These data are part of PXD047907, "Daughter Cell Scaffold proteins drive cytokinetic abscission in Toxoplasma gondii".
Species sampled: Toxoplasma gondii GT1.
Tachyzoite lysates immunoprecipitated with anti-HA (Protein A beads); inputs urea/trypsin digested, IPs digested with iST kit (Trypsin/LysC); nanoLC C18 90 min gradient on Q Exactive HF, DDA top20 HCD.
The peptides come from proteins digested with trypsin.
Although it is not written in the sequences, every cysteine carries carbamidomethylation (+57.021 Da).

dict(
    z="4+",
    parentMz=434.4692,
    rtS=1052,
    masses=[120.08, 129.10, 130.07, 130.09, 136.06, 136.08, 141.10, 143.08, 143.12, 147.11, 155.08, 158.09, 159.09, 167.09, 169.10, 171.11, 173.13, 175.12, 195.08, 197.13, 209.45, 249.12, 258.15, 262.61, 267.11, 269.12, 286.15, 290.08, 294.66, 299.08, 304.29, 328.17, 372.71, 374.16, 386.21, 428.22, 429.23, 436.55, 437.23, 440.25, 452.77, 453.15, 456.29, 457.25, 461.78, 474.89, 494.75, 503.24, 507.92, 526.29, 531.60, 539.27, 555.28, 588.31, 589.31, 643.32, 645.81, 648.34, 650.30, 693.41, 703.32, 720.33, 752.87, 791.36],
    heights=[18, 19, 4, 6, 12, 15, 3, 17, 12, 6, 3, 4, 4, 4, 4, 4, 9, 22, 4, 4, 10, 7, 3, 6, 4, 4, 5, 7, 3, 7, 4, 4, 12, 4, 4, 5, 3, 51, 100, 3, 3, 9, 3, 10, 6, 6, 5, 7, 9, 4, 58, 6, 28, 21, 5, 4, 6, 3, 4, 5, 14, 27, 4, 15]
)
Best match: AAAVDYRDERPSTQR
Reliability: near certain
Alternative assignments: n/a
Bonds covered: 10 of 14
Source protein: Putative U5 snRNP-associated subunit (TGGT1_205220, S7UTZ4)
Location: 1079-1093
Organism: Toxoplasma gondii
Precursor neutral mass: 1733.848 Da
Order not fixed by the main ion series: Y6-R7, P11-Q14
Labelled peaks:
136.08: immonium Y
143.08: b2
143.12: int(AV-CO)
158.09: y1-NH3
171.11: int(AV)
175.12: y1
294.66: y5^2
372.71: y6^2
386.21: y3-H2O
428.22: y7-H2O^2
436.55: y10^3
437.23: y7^2
474.89: y11^3
494.75: y8^2
507.92: y12^3
531.60: y13^3
555.28: y14^3
588.31: y5
645.81: y10-NH3^2
703.32: y11-NH3^2
752.87: y12-NH3^2